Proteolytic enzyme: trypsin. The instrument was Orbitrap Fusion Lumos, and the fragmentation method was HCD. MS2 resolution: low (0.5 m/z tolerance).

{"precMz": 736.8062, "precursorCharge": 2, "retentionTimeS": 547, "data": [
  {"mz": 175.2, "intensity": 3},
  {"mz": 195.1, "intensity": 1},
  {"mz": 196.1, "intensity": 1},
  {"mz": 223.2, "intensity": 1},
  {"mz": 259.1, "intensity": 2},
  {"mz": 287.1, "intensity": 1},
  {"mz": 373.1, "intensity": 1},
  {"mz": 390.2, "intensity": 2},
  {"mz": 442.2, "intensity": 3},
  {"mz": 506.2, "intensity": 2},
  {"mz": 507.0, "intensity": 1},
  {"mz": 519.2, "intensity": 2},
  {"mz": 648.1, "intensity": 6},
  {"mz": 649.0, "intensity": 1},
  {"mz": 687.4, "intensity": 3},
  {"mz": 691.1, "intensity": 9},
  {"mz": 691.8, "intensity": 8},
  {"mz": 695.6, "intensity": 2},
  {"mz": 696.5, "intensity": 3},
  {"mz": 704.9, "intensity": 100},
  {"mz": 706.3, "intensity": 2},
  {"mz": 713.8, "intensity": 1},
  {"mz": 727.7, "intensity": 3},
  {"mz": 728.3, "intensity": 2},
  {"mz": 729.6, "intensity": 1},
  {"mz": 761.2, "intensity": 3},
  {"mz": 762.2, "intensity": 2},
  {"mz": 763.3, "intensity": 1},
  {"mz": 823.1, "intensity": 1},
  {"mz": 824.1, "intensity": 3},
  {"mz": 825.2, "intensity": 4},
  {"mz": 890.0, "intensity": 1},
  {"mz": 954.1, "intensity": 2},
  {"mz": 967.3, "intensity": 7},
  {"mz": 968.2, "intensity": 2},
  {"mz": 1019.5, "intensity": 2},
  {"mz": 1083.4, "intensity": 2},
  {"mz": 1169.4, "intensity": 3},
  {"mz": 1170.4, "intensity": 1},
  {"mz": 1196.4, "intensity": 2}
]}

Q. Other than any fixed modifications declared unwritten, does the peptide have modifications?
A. Yes, it bears oxidation on M1.

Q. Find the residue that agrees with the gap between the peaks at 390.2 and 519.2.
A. Measured gap 129.0 versus residue mass 129.0: a match to glutamate (E).

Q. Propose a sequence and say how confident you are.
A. M[Oxidation]RSDGFDEESQR (99%)

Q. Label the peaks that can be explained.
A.
175.2 y1
390.2 y3
506.2 b4
519.2 y4
648.1 y5
649.0 y5 isotope
727.7 precursor-H2O++
825.2 b7
967.3 y8
968.2 y8 isotope
1083.4 b9
1169.4 y10